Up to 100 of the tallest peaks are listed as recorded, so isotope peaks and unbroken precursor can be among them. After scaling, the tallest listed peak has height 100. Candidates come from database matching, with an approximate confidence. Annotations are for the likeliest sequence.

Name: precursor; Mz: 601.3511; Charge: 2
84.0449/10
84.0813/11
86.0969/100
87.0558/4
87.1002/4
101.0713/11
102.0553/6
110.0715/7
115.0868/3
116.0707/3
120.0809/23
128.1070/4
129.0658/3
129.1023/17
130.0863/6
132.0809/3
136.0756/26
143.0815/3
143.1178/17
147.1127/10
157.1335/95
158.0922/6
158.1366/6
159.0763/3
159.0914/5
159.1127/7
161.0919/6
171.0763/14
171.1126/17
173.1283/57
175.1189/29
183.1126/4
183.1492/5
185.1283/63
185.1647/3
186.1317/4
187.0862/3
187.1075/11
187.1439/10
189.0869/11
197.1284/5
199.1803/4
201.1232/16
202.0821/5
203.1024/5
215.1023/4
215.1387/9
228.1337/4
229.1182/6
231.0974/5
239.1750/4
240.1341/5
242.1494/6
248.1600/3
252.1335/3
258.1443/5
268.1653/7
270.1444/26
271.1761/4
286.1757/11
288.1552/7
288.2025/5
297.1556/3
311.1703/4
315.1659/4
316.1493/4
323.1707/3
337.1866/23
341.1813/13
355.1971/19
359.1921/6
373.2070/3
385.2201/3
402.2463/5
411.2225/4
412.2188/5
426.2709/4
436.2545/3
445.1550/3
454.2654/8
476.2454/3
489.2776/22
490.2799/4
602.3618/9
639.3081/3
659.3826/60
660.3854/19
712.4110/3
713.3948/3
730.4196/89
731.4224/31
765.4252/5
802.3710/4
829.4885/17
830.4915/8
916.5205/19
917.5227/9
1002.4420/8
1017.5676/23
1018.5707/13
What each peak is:
imm. L/I 86.0969
a2 157.1335
y7 730.4196
b2 185.1283
y6 659.3826
internal IS-CO 173.1283
y7 13C 731.4224
y1 175.1189
internal TSV-H2O 270.1444
y10 1017.5676
y4 489.2776
y9 916.5205
b4-H2O 355.1971
y6 13C 660.3854
internal VA 171.1126
internal VA-CO 143.1178
y8 829.4885
internal IS 201.1232
internal TS-H2O 171.0763
y10 13C 1018.5707
internal TS 189.0869
b3 286.1757
internal AG-CO 101.0713
internal SV 187.1075
internal IT-CO 187.1439
internal IT 215.1387
y9 13C 917.5227
y8 13C 830.4915
b5-H2O 454.2654
b3-H2O 268.1653
internal TSV 288.1552
internal SV-CO 159.1127
internal TSVA 359.1921
internal TS-CO 161.0919
internal AGI 242.1494
a2 13C 158.1366
y1-NH3 158.0922
internal SN 202.0821
internal SVA-H2O 240.1341
y3 402.2463
y2 288.2025
internal IT-H2O 197.1284
internal SVA 258.1443
internal ISN 315.1659
imm. N 87.0558
internal NL 228.1337
imm. L/I 13C 87.1002
y4 13C 490.2799
y2-NH3 271.1761
b2 13C 186.1317
internal IS-H2O 183.1126
y3-NH3 385.2201
internal ISN-H2O 297.1556
y7-NH3 713.3948
y7-H2O 712.4110
b4 373.2070
internal AG 129.0658
Best match: AITSVAGISNLR
Probability: 0.99
Modified residues: none
Chemical formula: C51H92N16O17
Monoisotopic mass: 1200.6826 Da
Intensity explained: 77%
Neutral mass: 1200.688 Da
Stretches of unproven order: A1-I2, G7-I8

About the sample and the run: Protease used: trypsin. MS2 spectra: HCD, acquired on Q Exactive.